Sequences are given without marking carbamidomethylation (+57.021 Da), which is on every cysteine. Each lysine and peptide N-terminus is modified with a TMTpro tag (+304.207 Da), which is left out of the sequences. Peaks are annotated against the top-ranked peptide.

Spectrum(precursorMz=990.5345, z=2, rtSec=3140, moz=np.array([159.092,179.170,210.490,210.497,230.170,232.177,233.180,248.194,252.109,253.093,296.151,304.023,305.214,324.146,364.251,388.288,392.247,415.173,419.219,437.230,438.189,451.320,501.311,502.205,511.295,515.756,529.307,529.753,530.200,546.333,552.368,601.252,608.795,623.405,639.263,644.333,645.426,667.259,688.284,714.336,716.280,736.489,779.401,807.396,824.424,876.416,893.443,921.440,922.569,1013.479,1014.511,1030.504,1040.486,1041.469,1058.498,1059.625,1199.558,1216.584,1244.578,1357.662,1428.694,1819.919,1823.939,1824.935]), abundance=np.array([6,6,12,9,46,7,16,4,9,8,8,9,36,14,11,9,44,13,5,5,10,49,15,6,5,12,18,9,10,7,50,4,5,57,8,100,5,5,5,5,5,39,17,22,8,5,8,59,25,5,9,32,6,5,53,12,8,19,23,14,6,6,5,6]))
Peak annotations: 451.320 y1, 552.368 y2, 623.405 y3, 736.489 y4, 922.569 y5, 1059.625 y6, 392.247 b1, 529.307 b2, 644.333 b3, 807.396 b4, 921.440 b5, 1058.498 b6, 529.753 b6++, 1244.578 b7, 1357.662 b8, 1428.694 b9, 511.295 b2-H2O, 1040.486 b6-H2O, 1041.469 b6-NH3, 364.251 a1, 501.311 a2, 779.401 a4, 893.443 a5, 1030.504 a6, 1216.584 a7, 252.109 int NH, 253.093 int HD, 296.151 int HW-CO, 324.146 int HW, 415.173 int YNH, 437.230 int HWL, 438.189 int NHW, 530.200 int HDYN, 601.252 int YNHW, 159.092 immonium W, 305.214 cleaved tag
Best hit: SHDYNHWLATK, probability 0.99
Formula: C78[13C]14H136N20[15N]4O24
Calculated monoisotopic mass: 1979.0510 Da
Precursor error: +1.7 ppm
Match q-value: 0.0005
Protein: Carbamoyl-phosphate synthase [ammonia], mitochondrial (Cps1, P07756)
Cleavage: one end was not made by the enzyme
Residues the ladder does not order: none

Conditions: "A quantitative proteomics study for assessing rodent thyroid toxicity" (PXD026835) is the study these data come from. The specimen is from Rattus norvegicus. Experimental condition: strain: Wistar (RjHan:WI), male; material: liver; fraction: 1. Digestion enzyme: trypsin. How were the spectra acquired? On Q Exactive HF, using HCD.